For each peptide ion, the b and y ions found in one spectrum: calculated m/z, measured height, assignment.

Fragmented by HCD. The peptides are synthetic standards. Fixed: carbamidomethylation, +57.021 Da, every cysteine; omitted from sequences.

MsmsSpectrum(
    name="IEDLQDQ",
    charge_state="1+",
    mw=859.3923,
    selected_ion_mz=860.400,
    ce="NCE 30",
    ions=[
    (358.161,999,"b3"),
    (243.134,210,"b2"),
    (390.162,180,"y3"),
    (147.076,160,"y1"),
    (471.245,160,"b4"),
    (262.103,100,"y2"),
    (599.304,80,"b5"),
    (714.330,60,"b6"),
    (503.246,30,"y4"),
    (618.273,20,"y5")
]
)

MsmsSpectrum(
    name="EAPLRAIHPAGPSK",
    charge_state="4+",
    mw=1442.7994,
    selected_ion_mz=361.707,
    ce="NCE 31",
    ions=[
    (278.658,999,"y6²⁺"),
    (388.219,450,"y4"),
    (556.309,440,"y6"),
    (415.247,400,"y12³⁺"),
    (459.256,400,"y5"),
    (382.896,170,"y11³⁺"),
    (147.113,160,"y1"),
    (557.312,110,"b11²⁺"),
    (234.145,70,"y2"),
    (347.188,40,"y7²⁺"),
    (201.087,20,"b2"),
    (438.926,20,"y13³⁺"),
    (573.841,20,"y11²⁺"),
    (166.102,10,"y3²⁺")
]
)

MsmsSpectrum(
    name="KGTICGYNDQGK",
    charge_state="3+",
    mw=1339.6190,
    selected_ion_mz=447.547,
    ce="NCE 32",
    ions=[
    (561.263,999,"y5"),
    (617.308,619,"b6"),
    (400.255,569,"b4"),
    (447.220,509,"y4"),
    (781.348,410,"y7"),
    (332.193,330,"y3"),
    (204.134,310,"y2"),
    (186.124,170,"b2"),
    (724.326,170,"y6"),
    (147.113,140,"y1"),
    (287.171,120,"b3"),
    (560.286,120,"b5"),
    (780.371,90,"b7"),
    (280.647,50,"b5²⁺"),
    (471.193,40,"y8²⁺"),
    (362.667,20,"y6²⁺"),
    (505.224,20,"b9²⁺"),
    (941.378,20,"y8"),
    (309.157,10,"b6²⁺"),
    (894.414,10,"b8")
]
)

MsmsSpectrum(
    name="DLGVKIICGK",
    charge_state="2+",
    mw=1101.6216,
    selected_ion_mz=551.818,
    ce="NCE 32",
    ions=[
    (718.428,999,"y6"),
    (494.305,925,"y9²⁺"),
    (286.140,906,"b3"),
    (437.763,833,"y8²⁺"),
    (874.518,740,"y8"),
    (590.333,611,"y5"),
    (364.165,574,"y3"),
    (229.118,426,"b2"),
    (477.249,426,"y4"),
    (204.134,333,"y2"),
    (147.113,222,"y1"),
    (359.718,222,"y6²⁺"),
    (626.387,204,"b6"),
    (385.208,185,"b4"),
    (739.471,148,"b7"),
    (817.496,148,"y7"),
    (409.252,74,"y7²⁺"),
    (899.502,74,"b8"),
    (513.303,37,"b5"),
    (956.523,19,"b9")
]
)

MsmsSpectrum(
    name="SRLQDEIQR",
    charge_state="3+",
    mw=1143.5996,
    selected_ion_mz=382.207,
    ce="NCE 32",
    ions=[
    (175.119,999,"y1"),
    (303.178,559,"y2"),
    (416.262,490,"y3"),
    (600.310,360,"b5"),
    (244.140,260,"b2"),
    (357.224,200,"b3"),
    (545.304,160,"y4"),
    (729.353,130,"b6"),
    (485.283,120,"b4"),
    (660.331,120,"y5"),
    (243.145,30,"b4²⁺")
]
)